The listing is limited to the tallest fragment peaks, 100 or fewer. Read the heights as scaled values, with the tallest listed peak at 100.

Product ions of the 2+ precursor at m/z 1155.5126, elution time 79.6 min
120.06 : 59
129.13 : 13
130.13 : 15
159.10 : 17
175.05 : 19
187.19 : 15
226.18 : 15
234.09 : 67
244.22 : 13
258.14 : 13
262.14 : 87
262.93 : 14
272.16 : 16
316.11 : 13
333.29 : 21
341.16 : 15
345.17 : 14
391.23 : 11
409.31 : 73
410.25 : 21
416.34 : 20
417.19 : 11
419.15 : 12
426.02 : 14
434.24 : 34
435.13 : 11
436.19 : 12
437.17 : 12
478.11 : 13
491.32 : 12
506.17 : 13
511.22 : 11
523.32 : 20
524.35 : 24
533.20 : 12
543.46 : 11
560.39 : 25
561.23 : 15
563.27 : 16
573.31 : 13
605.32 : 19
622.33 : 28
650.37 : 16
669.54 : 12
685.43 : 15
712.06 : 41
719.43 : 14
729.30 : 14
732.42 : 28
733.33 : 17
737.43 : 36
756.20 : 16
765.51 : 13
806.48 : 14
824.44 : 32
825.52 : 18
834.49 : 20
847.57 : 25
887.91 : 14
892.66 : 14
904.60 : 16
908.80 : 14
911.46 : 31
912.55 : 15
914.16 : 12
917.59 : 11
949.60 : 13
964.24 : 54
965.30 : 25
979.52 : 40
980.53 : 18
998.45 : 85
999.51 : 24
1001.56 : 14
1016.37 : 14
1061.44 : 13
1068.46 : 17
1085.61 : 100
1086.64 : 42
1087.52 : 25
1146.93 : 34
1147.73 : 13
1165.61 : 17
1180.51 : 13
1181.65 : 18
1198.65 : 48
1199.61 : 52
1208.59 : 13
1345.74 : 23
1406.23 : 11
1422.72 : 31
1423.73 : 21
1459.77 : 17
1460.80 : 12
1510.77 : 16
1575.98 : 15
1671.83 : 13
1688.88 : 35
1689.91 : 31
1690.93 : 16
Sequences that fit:
- NFFNVNDNFLSSSSSSETGEK [confident, 99%]
Mass error: +1.0 ppm; Bond coverage: 16 of 20; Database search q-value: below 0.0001; From protein: Uncharacterized protein (TGME49_243930, S8F712); Position in protein: 804-824
Peak annotations: 120.06 = Imm-F | 129.13 = y1-H2O | 130.13 = y1-NH3 | 234.09 = a2 | 244.22 = b2-H2O | 262.14 = b2 | 333.29 = y3 | 391.23 = b3-H2O | 409.31 = b3 | 410.25 = b3 isotope | 434.24 = y4 | 435.13 = y4 isotope | 523.32 = b4 | 543.46 = y11^2 | 563.27 = y5 | 605.32 = b5-NH3 | 622.33 = b5 | 650.37 = y6 | 719.43 = y7-H2O or b6-NH3 | 737.43 = y7 | 824.44 = y8 | 825.52 = y8 isotope | 834.49 = b7-NH3 | 911.46 = y9 | 912.55 = y9 isotope | 998.45 = y10 | 999.51 = y10 isotope | 1068.46 = y11-NH3 | 1085.61 = y11 | 1086.64 = y11 isotope | 1146.93 = precursor-H2O^2 | 1198.65 = y12 | 1208.59 = b10-NH3 | 1345.74 = y13 | 1459.77 = y14 | 1460.80 = y14 isotope | 1688.88 = y16 | 1689.91 = y16 isotope

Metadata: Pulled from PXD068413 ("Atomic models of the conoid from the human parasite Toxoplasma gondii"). The biological source of the sample is Toxoplasma gondii. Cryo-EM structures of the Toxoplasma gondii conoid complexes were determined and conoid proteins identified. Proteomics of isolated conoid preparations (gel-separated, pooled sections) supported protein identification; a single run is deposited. Digestion of the proteins employed trypsin. Instrument for these spectra: Orbitrap Eclipse. Fragments were measured at unit resolution, so match them within 0.5 m/z.